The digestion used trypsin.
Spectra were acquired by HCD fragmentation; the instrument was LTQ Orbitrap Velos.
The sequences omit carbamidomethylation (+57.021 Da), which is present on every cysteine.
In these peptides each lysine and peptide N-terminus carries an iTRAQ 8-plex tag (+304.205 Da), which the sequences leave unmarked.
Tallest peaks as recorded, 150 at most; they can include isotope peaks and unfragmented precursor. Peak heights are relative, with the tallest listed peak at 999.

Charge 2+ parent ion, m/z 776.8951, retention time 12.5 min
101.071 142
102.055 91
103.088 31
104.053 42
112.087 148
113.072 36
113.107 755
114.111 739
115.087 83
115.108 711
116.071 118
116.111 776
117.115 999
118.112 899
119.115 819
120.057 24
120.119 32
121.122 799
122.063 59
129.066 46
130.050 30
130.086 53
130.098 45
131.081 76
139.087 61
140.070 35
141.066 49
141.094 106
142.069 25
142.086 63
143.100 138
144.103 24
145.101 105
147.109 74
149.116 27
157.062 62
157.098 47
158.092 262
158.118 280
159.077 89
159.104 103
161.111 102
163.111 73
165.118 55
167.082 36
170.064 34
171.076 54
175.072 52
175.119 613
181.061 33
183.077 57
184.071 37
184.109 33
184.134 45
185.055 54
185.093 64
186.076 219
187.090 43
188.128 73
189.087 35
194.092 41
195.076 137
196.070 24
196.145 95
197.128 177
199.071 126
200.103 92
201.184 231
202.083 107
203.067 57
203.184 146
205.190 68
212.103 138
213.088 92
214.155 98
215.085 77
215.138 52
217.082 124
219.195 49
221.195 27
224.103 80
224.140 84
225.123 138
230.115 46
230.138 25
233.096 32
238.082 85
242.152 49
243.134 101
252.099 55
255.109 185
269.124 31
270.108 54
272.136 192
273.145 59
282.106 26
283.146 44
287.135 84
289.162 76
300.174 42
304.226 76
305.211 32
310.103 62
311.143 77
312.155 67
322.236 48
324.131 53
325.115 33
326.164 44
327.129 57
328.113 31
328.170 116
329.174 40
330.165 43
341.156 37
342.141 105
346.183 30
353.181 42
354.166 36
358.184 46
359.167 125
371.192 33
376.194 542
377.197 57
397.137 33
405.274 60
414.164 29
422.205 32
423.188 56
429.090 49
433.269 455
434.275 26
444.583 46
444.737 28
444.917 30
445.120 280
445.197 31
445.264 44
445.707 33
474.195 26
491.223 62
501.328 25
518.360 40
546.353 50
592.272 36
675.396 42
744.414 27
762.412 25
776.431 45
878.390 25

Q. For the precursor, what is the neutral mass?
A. Using (m/z − 1.00728) × 2, the mass is 1551.776 Da.

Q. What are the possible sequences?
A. QLESAQTDSNR, probability 0.99

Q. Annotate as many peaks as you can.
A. 101.071 is immonium Q, 102.055 is immonium E, 112.087 is immonium R-17, 113.107 is reporter ion, 114.111 is reporter ion, 115.108 is reporter ion, 116.111 is reporter ion, 117.115 is reporter ion, 118.112 is reporter ion, 119.115 is reporter ion, 120.119 is reporter ion, 121.122 is reporter ion, 158.092 is y1-17, 175.119 is y1, 269.124 is int. SAQ-18, 272.136 is y2-17, 287.135 is int. SAQ, 289.162 is y2, 305.211 is cleaved tag, 312.155 is int. LES-18, 330.165 is int. LES, 358.184 is y3-18, 359.167 is y3-17, 376.194 is y3, 377.197 is y3 M+1, 405.274 is a1, 433.269 is b1, 434.275 is b1 M+1, 474.195 is y4-17, 491.223 is y4, 518.360 is a2, 546.353 is b2, 592.272 is y5, 675.396 is b3, 744.414 is b4-18, 878.390 is y8